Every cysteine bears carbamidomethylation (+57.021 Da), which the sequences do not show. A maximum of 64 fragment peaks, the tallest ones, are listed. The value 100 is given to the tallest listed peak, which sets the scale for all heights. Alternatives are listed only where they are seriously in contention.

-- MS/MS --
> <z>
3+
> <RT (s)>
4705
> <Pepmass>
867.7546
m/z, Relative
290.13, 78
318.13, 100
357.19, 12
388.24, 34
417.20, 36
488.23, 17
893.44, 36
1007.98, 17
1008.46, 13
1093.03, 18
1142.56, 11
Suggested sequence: MWVAVNDGSGGGPVGIAEAQTTDGRR
Posterior probability: 60%
Other candidates: -
Measured neutral mass: 2600.242 Da
Fragment assignments: 388.24 = y3 +GRR, 893.44 = y19(2+), 1007.98 = y21(2+) +ND, 1093.03 = y23(2+) +AV, 1142.56 = y24(2+) +V, 318.13 = b2 +MW, 417.20 = b3 +V, 488.23 = b4 +A, 290.13 = a2, 357.19 = int WVA

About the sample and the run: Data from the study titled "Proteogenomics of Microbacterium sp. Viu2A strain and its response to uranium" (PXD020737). The material is from Microbacterium sp. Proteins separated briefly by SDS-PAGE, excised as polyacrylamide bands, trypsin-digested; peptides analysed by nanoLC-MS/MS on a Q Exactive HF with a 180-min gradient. Sample details: strain: Viu2A. The peptides come from proteins digested with trypsin. Tandem mass spectra were obtained on Q Exactive HF.